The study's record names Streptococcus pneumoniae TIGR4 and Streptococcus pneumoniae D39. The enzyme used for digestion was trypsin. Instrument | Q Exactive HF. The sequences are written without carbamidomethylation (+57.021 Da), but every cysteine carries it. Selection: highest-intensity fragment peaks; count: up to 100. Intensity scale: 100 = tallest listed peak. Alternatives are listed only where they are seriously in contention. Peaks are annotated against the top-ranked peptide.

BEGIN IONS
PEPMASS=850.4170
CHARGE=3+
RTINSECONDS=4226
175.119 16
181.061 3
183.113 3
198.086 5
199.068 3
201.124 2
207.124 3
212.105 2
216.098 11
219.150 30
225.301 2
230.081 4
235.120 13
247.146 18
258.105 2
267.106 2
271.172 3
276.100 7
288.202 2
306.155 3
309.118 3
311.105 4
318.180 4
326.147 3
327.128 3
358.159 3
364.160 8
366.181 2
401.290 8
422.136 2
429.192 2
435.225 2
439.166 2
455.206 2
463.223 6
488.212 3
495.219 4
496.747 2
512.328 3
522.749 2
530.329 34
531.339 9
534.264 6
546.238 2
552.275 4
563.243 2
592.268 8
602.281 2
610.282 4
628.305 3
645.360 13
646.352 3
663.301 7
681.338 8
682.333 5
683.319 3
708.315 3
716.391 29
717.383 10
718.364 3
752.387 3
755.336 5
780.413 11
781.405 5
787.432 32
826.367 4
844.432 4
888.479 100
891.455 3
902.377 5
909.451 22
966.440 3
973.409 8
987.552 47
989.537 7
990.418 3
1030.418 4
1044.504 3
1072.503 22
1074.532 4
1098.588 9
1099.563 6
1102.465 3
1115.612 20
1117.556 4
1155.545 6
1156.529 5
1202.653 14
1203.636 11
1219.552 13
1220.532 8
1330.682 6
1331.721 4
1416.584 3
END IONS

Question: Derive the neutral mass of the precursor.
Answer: A neutral mass of 2548.229 Da follows from (m/z − 1.00728) × 3.

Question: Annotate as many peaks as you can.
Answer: [(175.119, "y1 +R"), (288.202, "y2 +I"), (401.290, "y3 +L"), (530.329, "y4 +E"), (645.360, "y5 +D"), (716.391, "y6 +A"), (787.432, "y7 +A"), (888.479, "y8 +T"), (987.552, "y9 +V"), (1115.612, "y10 +Q"), (1202.653, "y11 +S"), (1330.682, "y12 +Q"), (247.146, "b2 +FV"), (318.180, "b3 +A"), (681.338, "b6 +PHE"), (780.413, "b7 +V"), (909.451, "b8 +E"), (1072.503, "b9 +Y"), (1219.552, "b10 +M(+15.99)"), (610.282, "b10++"), (271.172, "y2-NH3"), (512.328, "y4-H2O"), (1098.588, "y10-NH3"), (1155.545, "b10-CH4SO"), (219.150, "a2"), (183.113, "internal-VT-H2O"), (201.124, "internal-VT"), (207.124, "internal-PH-CO"), (216.098, "internal-QS"), (235.120, "internal-PH"), (276.100, "internal-M(+15.99)Q"), (306.155, "internal-APH"), (311.105, "internal-YM(+15.99)"), (358.159, "internal-EVE"), (366.181, "internal-HEV"), (439.166, "internal-YM(+15.99)Q"), (495.219, "internal-HEVE"), (755.336, "internal-PHEVEY")]

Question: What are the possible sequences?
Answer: FVAPHEVEYM(+15.99)QSQVTAADELIR [99%]